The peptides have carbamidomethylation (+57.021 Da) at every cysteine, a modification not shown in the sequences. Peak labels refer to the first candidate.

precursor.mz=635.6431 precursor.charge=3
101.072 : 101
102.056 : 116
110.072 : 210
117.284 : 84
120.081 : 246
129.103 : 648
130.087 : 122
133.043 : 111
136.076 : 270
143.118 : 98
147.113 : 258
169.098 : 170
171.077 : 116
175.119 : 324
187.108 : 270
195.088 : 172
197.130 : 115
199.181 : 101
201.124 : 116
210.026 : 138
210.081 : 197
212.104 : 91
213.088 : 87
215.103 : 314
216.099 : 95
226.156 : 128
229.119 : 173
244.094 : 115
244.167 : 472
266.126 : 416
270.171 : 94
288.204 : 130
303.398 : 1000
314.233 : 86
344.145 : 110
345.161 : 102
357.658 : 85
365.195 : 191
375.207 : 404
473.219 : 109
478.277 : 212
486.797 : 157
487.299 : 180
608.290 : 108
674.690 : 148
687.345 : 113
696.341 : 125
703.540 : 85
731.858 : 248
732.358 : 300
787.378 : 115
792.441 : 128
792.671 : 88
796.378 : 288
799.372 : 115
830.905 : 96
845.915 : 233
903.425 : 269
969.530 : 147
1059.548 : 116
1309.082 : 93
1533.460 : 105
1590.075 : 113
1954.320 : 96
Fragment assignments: 175.12 -> y1 +R | 288.20 -> y2 +I | 487.30 -> y5 +AGA | 696.34 -> y15++ | 731.86 -> y16++ +A | 796.38 -> y17++ +E | 845.92 -> y18++ +V | 903.43 -> y19++ +D | 215.10 -> b2 +VD | 787.38 -> y17-H2O++ | 187.11 -> a2 | 212.10 -> GGP internal | 344.15 -> DVE internal | 101.07 -> immonium Q | 102.06 -> immonium E | 732.36 -> y16++ iso1
Possible peptides:
- VDVEANVEGGGPSGQAGAIR with a sodium ion in place of a proton (+21.982 Da) (unlocalised) (0.40)
- something unlisted (0.60)
Precursor neutral mass: 1903.907 Da

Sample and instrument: The sample was prepared from Drosophila melanogaster. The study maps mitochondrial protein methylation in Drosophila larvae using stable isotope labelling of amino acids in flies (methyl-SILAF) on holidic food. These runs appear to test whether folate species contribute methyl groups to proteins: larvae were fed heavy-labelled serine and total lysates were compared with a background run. Peptides were generated by digestion with trypsin. Fragmentation: HCD.